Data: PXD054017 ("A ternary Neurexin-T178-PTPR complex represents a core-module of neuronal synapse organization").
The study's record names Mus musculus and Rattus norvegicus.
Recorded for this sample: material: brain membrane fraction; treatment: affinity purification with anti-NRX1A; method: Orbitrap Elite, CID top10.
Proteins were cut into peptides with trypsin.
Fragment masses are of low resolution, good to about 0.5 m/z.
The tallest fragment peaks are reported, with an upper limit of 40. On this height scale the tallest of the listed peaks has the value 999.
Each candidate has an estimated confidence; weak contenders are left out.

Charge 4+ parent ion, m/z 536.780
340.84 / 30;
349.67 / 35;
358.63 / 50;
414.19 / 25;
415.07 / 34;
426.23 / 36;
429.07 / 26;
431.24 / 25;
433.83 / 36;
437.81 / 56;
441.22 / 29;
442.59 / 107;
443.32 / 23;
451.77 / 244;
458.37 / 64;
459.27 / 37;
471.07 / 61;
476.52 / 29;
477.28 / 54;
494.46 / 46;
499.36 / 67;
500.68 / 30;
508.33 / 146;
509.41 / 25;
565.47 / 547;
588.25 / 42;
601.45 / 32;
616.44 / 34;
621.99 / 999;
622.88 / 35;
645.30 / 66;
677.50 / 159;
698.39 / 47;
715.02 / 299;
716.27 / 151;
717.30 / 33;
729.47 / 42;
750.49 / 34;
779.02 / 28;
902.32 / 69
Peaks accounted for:
m/z 616.44: y5
m/z 729.47: y6
m/z 565.47: y10²⁺
m/z 621.99: y11²⁺
m/z 715.02: y12²⁺
m/z 750.49: y13²⁺
m/z 779.02: y14²⁺
m/z 588.25: b5
m/z 645.30: b6
m/z 902.32: b8
m/z 451.77: b8²⁺
m/z 508.33: b9²⁺
m/z 441.22: b4-H2O
Candidate peptides: {"GHYTEGAE(cam)LVDSVLDVVRK": 0.90}
Modified residues: carbamidomethylation on E8
Elemental formula: C93H150N26O32
Measured neutral mass: 2143.091 Da
Order not shown by the fragments: G1-E5, V10-V13, D15-K19